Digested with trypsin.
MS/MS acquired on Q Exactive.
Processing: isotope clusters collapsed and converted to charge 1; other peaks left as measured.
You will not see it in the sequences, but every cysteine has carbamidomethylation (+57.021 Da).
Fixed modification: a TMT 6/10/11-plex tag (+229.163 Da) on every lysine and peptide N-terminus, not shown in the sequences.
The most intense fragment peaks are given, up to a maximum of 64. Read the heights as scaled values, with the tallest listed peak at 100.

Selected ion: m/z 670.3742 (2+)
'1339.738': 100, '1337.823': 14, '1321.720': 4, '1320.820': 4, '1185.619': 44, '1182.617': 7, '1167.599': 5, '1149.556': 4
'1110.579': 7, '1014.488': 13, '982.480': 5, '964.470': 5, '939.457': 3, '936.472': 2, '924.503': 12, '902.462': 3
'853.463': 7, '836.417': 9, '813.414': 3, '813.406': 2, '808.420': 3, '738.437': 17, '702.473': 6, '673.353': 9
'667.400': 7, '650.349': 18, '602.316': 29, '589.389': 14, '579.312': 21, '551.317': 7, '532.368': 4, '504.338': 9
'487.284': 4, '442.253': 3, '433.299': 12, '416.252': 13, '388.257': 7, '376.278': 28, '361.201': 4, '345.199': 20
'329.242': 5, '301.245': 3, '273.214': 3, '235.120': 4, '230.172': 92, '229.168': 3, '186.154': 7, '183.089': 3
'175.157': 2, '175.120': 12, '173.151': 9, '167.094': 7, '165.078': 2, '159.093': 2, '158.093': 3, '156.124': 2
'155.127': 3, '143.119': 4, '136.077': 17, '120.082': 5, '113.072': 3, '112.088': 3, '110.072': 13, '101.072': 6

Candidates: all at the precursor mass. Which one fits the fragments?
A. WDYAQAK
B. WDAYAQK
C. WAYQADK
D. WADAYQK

D: WADAYQK. b and y ions that find a matching peak: 4 for A, 8 for B, 7 for C and 12 for D.

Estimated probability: 0.99
Fragment annotation: 1339.738 [p], 230.172 [cleaved tag], 602.316 [b3], 376.278 [y1], 738.437 [y4], 136.077 [imm Y], 416.252 [b1], 924.503 [y6], 673.353 [b4], 836.417 [b5], 504.338 [y2], 667.400 [y3], 388.257 [a1], 853.463 [y5], 101.072 [imm Q], 964.470 [b6], 487.284 [b2], 808.420 [a5], 159.093 [imm W]